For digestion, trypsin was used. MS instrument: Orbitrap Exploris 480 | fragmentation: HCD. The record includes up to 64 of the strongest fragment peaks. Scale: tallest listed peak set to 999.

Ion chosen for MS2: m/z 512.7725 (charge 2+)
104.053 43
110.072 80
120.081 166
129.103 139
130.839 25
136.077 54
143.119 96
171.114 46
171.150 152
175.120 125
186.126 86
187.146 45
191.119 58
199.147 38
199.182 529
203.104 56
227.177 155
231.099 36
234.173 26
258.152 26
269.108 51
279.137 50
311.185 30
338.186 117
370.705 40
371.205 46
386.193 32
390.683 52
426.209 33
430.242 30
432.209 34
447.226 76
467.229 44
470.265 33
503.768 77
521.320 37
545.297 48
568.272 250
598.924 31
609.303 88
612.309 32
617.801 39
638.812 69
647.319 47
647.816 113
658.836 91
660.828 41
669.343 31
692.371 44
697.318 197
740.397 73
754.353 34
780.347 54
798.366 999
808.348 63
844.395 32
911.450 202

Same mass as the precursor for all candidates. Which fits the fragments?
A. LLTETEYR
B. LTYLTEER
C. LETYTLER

Option A, LLTETEYR.

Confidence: 0.99
Ions assigned:
136.077,Y immonium
175.120,y(1)
199.182,a(2)
203.104,int. TE-CO
227.177,b(2)
231.099,int. TE
338.186,y(2)
390.683,y(6)-H2O 2+
447.226,y(7)-H2O 2+
467.229,y(3)
503.768,p-H2O 2+
568.272,y(4)
669.343,b(6)-H2O
697.318,y(5)
798.366,y(6)
911.450,y(7)